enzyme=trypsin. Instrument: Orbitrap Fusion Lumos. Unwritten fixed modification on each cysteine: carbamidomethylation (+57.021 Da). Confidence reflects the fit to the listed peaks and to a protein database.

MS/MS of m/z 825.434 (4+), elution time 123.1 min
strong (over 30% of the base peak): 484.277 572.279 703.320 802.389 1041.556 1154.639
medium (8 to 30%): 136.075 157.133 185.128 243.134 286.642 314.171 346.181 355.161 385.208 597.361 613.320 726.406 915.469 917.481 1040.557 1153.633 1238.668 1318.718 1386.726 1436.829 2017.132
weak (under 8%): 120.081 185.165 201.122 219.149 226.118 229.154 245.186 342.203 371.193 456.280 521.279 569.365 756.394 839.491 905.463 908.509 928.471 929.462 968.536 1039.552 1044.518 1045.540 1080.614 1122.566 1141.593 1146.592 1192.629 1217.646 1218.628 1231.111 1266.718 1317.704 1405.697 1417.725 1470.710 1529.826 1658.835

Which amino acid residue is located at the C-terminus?
R = arginine.

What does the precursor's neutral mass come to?
By the relation M = (m/z − 1.00728) × 4, M is 3297.707 Da.

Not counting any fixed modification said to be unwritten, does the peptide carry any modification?
Modifications to report: none.

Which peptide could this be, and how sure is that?
ALEAVELLEAQALQIHVNSPQELVMPEGNR
Confidence in the match: 99%

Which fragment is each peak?
ion	m/z
y_3	346.181
y_5	572.279
y_5^2	286.642
y_6	703.320
y_7	802.389
y_8	915.469
y_9	1044.518
y_13	1470.710
b_2	185.128
b_3	314.171
b_4	385.208
b_5	484.277
b_6	613.320
b_7	726.406
b_8	839.491
b_9	968.536
b_10	1039.552
b_12	1238.668
b_22^2	1192.629
a_2	157.133
a_5	456.280
int. PQ	226.118
int. LE	243.134
int. VEL	342.203
int. PQE	355.161
int. QEL	371.193

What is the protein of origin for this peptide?
Isopentenyl-diphosphate delta-isomerase (fni, P58052), residues 134 to 163.